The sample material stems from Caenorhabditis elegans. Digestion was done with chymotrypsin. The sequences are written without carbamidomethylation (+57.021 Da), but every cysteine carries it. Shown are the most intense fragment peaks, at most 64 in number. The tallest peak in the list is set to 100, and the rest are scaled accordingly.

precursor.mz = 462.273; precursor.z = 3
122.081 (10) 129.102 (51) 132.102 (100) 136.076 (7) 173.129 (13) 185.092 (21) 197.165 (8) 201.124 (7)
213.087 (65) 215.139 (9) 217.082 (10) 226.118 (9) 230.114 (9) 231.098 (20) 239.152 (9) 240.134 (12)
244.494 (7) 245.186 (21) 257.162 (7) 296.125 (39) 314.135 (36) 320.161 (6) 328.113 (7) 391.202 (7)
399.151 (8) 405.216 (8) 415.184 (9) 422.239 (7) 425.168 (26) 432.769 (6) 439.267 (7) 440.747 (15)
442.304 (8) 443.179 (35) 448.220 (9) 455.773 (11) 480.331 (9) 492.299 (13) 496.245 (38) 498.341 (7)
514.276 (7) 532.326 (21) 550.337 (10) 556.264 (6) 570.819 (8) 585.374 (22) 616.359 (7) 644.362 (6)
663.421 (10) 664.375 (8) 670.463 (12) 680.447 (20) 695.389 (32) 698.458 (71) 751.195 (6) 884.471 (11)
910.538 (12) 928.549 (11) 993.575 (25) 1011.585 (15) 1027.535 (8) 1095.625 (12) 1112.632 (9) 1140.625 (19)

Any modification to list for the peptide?
Modifications to report: none.

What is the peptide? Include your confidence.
{"KQKLSIPDTEIL": 0.99}

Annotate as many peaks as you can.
{"y1": 132.102, "b2-H2O": 239.152, "b2-NH3": 240.134, "y2": 245.186, "b2": 257.162, "int PDT-H2O": 296.125, "int PDT": 314.135, "int KLSI": 442.304, "int PDTE": 443.179, "b8 2+": 455.773, "b4-H2O": 480.331, "b4": 498.341, "int PDTEI": 556.264, "b10 2+": 570.819, "b5": 585.374, "a6": 670.463, "b6-H2O": 680.447, "b6": 698.458, "b8": 910.538, "b9-H2O": 993.575, "b9": 1011.585, "a10": 1112.632, "b10": 1140.625}

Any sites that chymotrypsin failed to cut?
Missed cleavage count: 1; located after L4.

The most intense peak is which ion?
Ion: y1. m/z: 132.102. Corresponds to the last residue (L), charge 1+.

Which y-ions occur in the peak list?
y1 and y2.

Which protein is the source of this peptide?
Eukaryotic translation initiation factor 4E-3 (ife-3, O61955), residues 182 to 193.